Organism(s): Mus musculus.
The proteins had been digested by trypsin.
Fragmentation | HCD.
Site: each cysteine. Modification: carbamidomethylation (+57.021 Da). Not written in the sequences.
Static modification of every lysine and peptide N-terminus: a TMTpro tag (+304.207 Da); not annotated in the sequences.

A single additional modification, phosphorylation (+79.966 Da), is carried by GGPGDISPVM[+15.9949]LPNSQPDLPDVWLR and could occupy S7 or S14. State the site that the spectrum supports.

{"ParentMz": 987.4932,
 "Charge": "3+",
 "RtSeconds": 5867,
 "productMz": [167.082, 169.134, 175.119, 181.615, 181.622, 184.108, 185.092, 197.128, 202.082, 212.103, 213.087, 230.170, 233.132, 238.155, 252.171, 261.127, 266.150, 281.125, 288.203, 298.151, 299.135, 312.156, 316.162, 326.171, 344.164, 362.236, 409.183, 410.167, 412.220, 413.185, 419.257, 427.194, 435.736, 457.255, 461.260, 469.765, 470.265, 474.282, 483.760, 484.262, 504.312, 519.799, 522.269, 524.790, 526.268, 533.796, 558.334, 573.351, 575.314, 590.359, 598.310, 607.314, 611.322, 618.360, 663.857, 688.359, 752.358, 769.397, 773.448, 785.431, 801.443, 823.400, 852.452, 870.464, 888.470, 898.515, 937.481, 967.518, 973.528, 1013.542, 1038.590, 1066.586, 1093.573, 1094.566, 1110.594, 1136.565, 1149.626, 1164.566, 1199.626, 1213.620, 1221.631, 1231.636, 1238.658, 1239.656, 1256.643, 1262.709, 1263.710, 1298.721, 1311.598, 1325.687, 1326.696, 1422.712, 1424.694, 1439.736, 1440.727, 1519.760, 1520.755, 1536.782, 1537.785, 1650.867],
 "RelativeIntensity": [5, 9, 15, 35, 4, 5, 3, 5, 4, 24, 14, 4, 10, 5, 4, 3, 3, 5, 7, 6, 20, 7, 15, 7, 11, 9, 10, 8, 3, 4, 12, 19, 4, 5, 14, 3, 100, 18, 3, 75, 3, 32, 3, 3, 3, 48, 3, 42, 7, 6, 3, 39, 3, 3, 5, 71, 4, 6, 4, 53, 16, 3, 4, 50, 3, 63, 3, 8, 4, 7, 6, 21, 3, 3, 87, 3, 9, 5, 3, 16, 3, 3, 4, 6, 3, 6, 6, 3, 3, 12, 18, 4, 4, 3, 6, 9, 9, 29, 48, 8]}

The modified site is S7, giving GGPGDIS[+79.9663]PVM[+15.9949]LPNSQPDLPDVWLR. A fit to b9+ at 1164.566, y11+ at 1325.687 and y13+ at 1536.782 is obtained with S7 and not with S14.

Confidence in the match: almost certain, 99%
Annotation: 169.134 (PV-CO internal) | 175.119 (y1+) | 184.108 (PN-CO internal) | 185.092 (PD-CO internal) | 197.128 (PV internal) | 202.082 (NS internal) | 212.103 (PN internal) | 213.087 (PD internal) | 233.132 (M[+15.9949]L-CO internal) | 261.127 (M[+15.9949]L internal) | 281.125 (PNS-H2O internal) | 288.203 (y2+) | 299.135 (PNS internal) | 312.156 (PDV internal) | 326.171 (PDL internal) | 344.164 (PVM[+15.9949] internal) | 362.236 (b1+) | 412.220 (LPNS internal) | 419.257 (b2+) | 427.194 (PNSQ internal) | 457.255 (y3-NH3+) | 474.282 (y3+) | 573.351 (y4+) | 611.322 (y10-NH3++) | 688.359 (b5+) | 773.448 (a6+) | 785.431 (y6+) | 801.443 (b6+) | 870.464 (b7-H3PO4+) | 898.515 (y7+) | 967.518 (b8-H3PO4+) | 1013.542 (y8+) | 1066.586 (b9-H3PO4+) | 1093.573 (y9-NH3+) | 1110.594 (y9+) | 1136.565 (a9+) | 1164.566 (b9+) | 1213.620 (b10-H3PO4+) | 1221.631 (y10-NH3+) | 1238.658 (y10+) | 1311.598 (b10+) | 1325.687 (y11+) | 1326.696 (b11-H3PO4+) | 1422.712 (y12-NH3+) | 1424.694 (b11+) | 1439.736 (y12+) | 1519.760 (y13-NH3+) | 1520.755 (y13-NH3+ iso1) | 1536.782 (y13+) | 1537.785 (y13+ iso1)